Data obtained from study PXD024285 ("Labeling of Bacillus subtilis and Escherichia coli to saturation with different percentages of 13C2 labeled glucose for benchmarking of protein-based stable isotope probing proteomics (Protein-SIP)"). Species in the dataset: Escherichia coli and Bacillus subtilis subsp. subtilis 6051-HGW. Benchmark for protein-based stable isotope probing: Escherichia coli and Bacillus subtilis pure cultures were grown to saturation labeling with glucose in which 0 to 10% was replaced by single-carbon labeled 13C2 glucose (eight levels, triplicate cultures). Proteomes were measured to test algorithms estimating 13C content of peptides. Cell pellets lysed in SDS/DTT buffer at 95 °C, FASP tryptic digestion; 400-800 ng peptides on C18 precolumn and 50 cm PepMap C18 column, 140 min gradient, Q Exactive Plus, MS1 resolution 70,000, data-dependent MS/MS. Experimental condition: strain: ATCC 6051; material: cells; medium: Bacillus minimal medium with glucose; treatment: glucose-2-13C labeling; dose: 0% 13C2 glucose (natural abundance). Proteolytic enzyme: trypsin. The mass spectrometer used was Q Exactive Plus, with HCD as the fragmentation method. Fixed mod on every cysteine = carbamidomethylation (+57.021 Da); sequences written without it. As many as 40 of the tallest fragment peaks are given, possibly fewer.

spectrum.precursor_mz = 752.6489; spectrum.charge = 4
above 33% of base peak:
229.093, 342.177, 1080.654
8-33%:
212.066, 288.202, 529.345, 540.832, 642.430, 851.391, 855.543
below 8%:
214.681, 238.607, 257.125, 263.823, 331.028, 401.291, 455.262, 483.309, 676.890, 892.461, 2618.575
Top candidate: NNILSQASQAM(+15.99)LAQANQQPQNVLQLLR [fairly confident, 90%]
PTMs: oxidation on M11; Precursor error: -0.1 ppm; Explained intensity: 86%; Backbone bonds with an ion: 9 of 26; Taxon: Bacillus subtilis
Annotated peaks: y(2) = 288.202, y(3) = 401.291, y(4) = 529.345, y(5) = 642.430, y(7) = 855.543, y(9) = 1080.654, y(9)^2 = 540.832, b(2) = 229.093, b(3) = 342.177, b(4) = 455.262, b(2)-NH3 = 212.066, int QQ = 257.125